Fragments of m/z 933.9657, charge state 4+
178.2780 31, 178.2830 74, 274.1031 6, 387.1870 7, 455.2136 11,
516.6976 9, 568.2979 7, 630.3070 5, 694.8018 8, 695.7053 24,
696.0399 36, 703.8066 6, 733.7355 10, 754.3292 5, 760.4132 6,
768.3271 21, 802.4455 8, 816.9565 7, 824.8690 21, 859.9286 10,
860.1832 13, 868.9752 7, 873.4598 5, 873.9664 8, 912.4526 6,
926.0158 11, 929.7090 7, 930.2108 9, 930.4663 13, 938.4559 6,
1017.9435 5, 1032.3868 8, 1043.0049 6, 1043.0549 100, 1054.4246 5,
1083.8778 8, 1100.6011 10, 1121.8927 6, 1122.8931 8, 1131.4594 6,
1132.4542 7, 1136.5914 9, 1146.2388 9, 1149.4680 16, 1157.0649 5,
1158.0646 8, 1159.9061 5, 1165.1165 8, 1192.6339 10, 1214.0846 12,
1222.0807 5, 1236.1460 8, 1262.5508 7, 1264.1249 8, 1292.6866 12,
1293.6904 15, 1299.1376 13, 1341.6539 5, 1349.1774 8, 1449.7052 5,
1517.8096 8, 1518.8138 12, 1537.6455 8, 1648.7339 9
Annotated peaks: 802.45 y7, 1517.81 y13, 873.46 y15++, 1043.05 y18++, 695.71 y18+++, 1236.15 y22++, 1292.69 y23++, 1149.47 b9, 1262.55 b10, 703.81 b12++, 768.33 b13++, 1648.73 b14, 824.87 b14++, 1032.39 b8-H2O, 516.70 b8-H2O++, 1131.46 b9-H2O, 694.80 b12-H2O++, 929.71 precursor-NH3++++, 274.10 SGE internal, 387.19 LSGE internal, 455.21 PELD internal, 568.30 PELDL internal, 696.04 y18+++ 13C, 873.97 y15++ 13C, 1132.45 b9-H2O 13C, 1518.81 y13 13C
Peptide call: EHEAYWM[+15.9949]SVLSGELPELDLPLDYARPPVQSFK, 90%
Modifications: oxidation on M7 | Intensity explained: 49% | Bond coverage: 8 of 31 | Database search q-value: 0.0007 | Protein match: Surfactin synthase subunit 2 (srfAB, Q04747) | Protein positions: 2271-2302 | Measured neutral mass: 3731.834 Da | Order not shown by the fragments: E1-V9, S11-G12, P15-L17, D18-L19, P20-R25, P26-K32

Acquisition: The sample was sourced from Bacillus subtilis subsp. subtilis str. 168. Experimental condition: strain: 168; material: cells, soluble proteome; treatment: in-cell crosslinking with DSSO; extract: crosslinked peptides enriched by cation exchange and size exclusion chromatography. Cleavage enzyme: trypsin. Tandem mass spectra were obtained on Orbitrap Fusion Lumos.